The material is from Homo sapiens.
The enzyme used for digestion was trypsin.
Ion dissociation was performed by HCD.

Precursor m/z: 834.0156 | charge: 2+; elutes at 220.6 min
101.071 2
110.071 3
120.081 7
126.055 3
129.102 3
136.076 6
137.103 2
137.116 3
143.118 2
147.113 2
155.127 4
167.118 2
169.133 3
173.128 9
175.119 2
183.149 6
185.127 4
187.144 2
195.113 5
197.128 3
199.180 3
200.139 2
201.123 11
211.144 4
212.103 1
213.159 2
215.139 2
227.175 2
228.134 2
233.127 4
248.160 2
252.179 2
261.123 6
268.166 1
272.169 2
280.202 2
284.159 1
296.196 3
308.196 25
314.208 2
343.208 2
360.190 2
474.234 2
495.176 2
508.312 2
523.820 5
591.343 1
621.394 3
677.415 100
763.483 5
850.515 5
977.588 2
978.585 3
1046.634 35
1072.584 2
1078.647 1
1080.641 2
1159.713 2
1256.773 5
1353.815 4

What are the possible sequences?
1) SLIPPIPVSPPILAPR: 99%

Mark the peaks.
175.12 y1 +R, 272.17 y2 +P, 343.21 y3 +A, 763.48 y7, 850.52 y8 +S, 1046.63 y10 +PV, 523.82 y10(2+), 1159.71 y11 +I, 1256.77 y12 +P, 1353.82 y13 +P, 677.42 y13(2+), 201.12 b2 +SL, 314.21 b3 +I, 508.31 b5 +PP, 621.39 b6 +I, 296.20 b3-H2O, 1080.64 b11-H2O, 173.13 a2, 167.12 int(PP-CO), 169.13 int(PV-CO), 183.15 int(IP-CO), 185.13 int(LA), 195.11 int(PP), 197.13 int(PV), 199.18 int(LI-CO), 211.14 int(IP), 227.18 int(LI), 284.16 int(PVS), 308.20 int(IPP)

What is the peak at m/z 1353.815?
m/z 1353.815 is due to y13, that is, the last 13 residues (PPIPVSPPILAPR), charge 1+.